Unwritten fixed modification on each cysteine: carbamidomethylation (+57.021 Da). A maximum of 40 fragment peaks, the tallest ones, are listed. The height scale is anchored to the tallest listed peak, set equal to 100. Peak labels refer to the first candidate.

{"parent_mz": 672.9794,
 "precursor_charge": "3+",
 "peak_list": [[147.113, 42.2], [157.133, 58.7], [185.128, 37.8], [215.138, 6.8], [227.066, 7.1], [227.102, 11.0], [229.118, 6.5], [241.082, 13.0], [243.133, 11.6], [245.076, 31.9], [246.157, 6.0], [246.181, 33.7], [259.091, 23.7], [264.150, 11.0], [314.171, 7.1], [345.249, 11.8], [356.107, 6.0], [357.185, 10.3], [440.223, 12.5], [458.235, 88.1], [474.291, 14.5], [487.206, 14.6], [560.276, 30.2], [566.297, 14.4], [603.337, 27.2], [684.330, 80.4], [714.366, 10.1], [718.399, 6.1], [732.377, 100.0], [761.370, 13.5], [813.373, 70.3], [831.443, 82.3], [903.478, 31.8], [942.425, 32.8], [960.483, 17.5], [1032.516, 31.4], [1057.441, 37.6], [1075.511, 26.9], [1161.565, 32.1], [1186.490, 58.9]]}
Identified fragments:
147.113  y1
246.181  y2
345.249  y3
474.291  y4
603.337  y5
732.377  y6
831.443  y7
960.483  y8
1075.511  y9
357.185  b3
458.235  b4
684.330  b6
813.373  b7
1057.441  b9
1186.490  b10
714.366  y6-H2O
440.223  b4-H2O
227.066  int ED-H2O
227.102  int PE
229.118  int EV
241.082  int EE-H2O
245.076  int ED
259.091  int EE
487.206  int EVEE
Ranking:
* RAETPEEEDEVEEEVVK (99%)
Calculated monoisotopic mass: 2015.9171 Da
Intensity explained: 71%
Source protein: Chromo domain-containing protein (cec-5, Q19973)
Taxon: Caenorhabditis elegans
Precursor neutral mass: 2015.916 Da
Stretches of unproven order: R1-E3, P5-E6

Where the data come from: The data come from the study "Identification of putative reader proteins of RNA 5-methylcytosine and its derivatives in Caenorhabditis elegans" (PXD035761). The sample was sourced from Caenorhabditis elegans. The sample: material: whole worm lysate, RNA bait pulldown; time: gravid adult; medium: NGM plates with E. coli HB101. The sample was digested using trypsin. These spectra were measured on Q Exactive. Peaks come from MaxQuant's processed lists, in which most multiply charged fragments are given as 1+.